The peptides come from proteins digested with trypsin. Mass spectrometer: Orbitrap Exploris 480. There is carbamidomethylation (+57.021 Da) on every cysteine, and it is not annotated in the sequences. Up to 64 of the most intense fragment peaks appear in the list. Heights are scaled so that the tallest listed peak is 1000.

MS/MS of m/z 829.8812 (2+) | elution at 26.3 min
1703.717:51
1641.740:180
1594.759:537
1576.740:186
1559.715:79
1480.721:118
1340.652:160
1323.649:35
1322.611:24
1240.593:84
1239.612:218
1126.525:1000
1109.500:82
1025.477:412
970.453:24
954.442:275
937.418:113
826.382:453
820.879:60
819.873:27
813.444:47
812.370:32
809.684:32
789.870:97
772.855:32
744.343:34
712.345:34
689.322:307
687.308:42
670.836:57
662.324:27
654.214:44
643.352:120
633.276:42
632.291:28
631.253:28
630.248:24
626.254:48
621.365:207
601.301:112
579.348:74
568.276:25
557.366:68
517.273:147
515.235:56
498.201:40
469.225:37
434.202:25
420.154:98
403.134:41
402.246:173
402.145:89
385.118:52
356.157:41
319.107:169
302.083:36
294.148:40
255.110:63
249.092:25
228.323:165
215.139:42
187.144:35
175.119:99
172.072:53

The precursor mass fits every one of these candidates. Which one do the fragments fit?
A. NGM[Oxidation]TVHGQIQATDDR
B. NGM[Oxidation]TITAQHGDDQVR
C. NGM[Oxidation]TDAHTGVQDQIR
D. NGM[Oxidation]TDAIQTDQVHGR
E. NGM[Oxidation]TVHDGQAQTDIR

The answer is NGM[Oxidation]TITAQHGDDQVR, option B.

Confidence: 0.99
Peak identities:
* 1126.525 = y10
* 826.382 = y7
* 1025.477 = y9
* 689.322 = y6
* 954.442 = y8
* 1239.612 = y11
* 402.246 = y3
* 319.107 = b3
* 1340.652 = y12
* 517.273 = y4
* 1480.721 = y14-CH4SO
* 937.418 = y8-NH3
* 175.119 = y1
* 420.154 = b4
* 402.145 = b4-H2O
* 1109.500 = y10-NH3
* 255.110 = b3-CH4SO
* 820.879 = precursor-H2O²⁺
* 670.836 = y12²⁺
* 515.235 = b5-H2O
* 172.072 = b2
* 687.308 = b7-H2O
* 215.139 = int. TI
* 356.157 = b4-CH4SO
* 403.134 = b4-NH3
* 302.083 = b3-NH3
* 187.144 = int. TI-CO
* 744.343 = y13²⁺
* 772.855 = y14²⁺
* 632.291 = y5
* 662.324 = y12-NH3²⁺
* 249.092 = int. M[Oxidation]T
* 970.453 = b9